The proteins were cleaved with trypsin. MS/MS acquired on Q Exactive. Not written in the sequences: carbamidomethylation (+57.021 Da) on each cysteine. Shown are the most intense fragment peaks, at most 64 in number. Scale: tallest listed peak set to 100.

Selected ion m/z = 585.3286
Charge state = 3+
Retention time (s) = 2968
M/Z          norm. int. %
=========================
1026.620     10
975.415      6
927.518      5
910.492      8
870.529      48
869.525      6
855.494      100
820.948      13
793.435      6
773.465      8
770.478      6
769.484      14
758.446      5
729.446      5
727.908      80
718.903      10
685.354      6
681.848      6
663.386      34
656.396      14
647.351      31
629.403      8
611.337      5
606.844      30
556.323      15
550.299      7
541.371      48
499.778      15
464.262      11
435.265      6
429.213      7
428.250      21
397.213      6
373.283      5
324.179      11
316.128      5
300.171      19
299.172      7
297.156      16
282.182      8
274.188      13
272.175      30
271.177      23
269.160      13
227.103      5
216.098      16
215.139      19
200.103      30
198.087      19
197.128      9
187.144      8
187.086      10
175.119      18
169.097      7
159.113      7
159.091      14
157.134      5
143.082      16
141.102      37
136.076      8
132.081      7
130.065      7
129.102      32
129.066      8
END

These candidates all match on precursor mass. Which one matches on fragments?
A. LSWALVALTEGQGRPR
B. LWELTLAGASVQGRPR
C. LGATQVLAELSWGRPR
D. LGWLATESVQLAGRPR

Option B: LWELTLAGASVQGRPR. Ion matches (b and y): 3 for A, 12 for B, 3 for C and 4 for D.

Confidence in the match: 99%
Assignments:
W immonium 159.091
y1+ 175.119
GAS-H2O internal 198.087
GAS internal 216.098
y2+ 272.175
b2+ 300.171
b3+ 429.213
y9++ 464.262
y10++ 499.778
y11++ 556.323
y12++ 606.844
y13++ 663.386
y14-H2O++ 718.903
y14++ 727.908
y15++ 820.948
y9-NH3+ 910.492
y9+ 927.518
Probable second peptide in the scan: AAGVTLDPALLK (2+, m/z 584.85): b2+ 143.082, b3+ 200.103, b4+ 299.172, y3+ 373.283, y5+ 541.371, y6+ 656.396, y7+ 769.484, y8+ 870.529, y10+ 1026.620